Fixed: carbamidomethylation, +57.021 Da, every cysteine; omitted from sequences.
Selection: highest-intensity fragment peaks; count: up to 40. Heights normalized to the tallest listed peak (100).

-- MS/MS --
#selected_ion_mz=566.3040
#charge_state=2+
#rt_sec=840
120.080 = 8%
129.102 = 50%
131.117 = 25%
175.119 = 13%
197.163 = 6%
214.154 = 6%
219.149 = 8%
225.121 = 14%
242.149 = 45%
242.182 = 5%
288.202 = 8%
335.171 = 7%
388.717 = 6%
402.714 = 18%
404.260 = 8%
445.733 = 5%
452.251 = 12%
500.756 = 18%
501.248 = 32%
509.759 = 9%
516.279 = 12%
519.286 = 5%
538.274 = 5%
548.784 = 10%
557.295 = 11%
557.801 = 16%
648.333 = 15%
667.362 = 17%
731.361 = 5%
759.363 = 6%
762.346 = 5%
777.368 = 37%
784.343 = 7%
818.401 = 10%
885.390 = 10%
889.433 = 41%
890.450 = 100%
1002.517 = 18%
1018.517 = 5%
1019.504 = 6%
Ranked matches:
  IQIEEDKTR (confidence 99%)
Elemental formula: C47H82N14O18
Calculated monoisotopic mass: 1130.5932 Da
Precursor error: +0.3 ppm
Share of listed intensity explained: 51%
Cleavages seen: 7 of 8
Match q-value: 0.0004
Protein: Armadillo-type protein (CELE_Y38E10A.22, H2KMK6)
Species: Caenorhabditis elegans
Observed mass: 1130.593 Da
Fragment annotation:
890.450  y7
242.149  b2
777.368  y6
501.248  y8-NH3^2+
500.756  y8-H2O^2+
648.333  y5
225.121  b2-NH3
175.119  y1
557.295  precursor-H2O^2+
509.759  y8^2+
404.260  y3
214.154  a2
759.363  y6-H2O
1018.517  y8
519.286  y4
445.733  y7^2+

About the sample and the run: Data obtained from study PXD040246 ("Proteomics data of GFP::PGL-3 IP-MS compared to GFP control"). In terms of species, the sample is from Caenorhabditis elegans. The sample: material: embryos; treatment: heat stress (26 °C); extract: GFP-Trap immunoprecipitation. Peptides were produced with trypsin as the protease. The fragmentation method was HCD, and the measurements were made on Orbitrap Exploris 480.